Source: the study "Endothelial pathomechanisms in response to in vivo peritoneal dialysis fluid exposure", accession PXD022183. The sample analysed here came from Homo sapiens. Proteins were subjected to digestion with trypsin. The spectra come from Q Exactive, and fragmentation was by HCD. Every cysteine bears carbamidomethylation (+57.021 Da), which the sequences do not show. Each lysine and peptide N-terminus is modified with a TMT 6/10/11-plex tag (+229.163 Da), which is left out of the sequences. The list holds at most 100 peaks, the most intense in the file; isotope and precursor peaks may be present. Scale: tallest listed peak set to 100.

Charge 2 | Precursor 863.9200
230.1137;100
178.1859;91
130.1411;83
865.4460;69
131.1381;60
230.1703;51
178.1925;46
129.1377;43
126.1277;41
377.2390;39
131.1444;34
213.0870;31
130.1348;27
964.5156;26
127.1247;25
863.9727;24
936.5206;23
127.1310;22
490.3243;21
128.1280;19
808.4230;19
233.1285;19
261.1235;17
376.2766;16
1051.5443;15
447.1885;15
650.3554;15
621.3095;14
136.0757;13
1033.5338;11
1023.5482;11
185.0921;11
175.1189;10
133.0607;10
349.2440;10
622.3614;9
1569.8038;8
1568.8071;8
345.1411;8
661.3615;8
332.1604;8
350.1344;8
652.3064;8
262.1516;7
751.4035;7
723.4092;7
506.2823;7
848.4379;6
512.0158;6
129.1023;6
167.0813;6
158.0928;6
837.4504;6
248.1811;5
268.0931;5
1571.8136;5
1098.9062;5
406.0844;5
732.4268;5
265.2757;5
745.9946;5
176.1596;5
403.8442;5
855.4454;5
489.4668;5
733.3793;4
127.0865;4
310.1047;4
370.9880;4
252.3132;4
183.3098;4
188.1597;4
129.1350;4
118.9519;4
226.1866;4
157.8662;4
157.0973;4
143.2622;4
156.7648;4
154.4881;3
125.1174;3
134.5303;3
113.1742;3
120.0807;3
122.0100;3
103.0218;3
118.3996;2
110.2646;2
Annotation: 133.06 is y1 +N, 230.11 is y2 +P, 345.14 is y3 +D, 377.24 is b1 +F, 490.32 is b2 +L, 650.36 is b3 +C, 751.40 is b4 +T, 808.42 is b5 +G, 964.52 is b7 +GV, 1051.54 is b8 +S, 213.09 is y2-17, 1033.53 is b8-18, 349.24 is a1, 622.36 is a3, 723.41 is a4, 936.52 is a7, 1023.55 is a8, 332.16 is internal PYA, 350.13 is internal YAD, 447.19 is internal PYAD, 120.08 is immonium F, 136.08 is immonium Y, 230.17 is tag ion, 126.13 is tag reporter, 127.12 is tag reporter, 127.13 is tag reporter, 128.13 is tag reporter, 129.14 is tag reporter, 129.14 is tag reporter, 130.13 is tag reporter, 130.14 is tag reporter, 131.14 is tag reporter, 131.14 is tag reporter
Putative IDs:
- FLCTGGVSPYADPN 99%
Modifications: only the fixed ones; Explained intensity: 61%; Bonds covered: 10 of 13; Organism: Homo sapiens; Observed mass: 1725.825 Da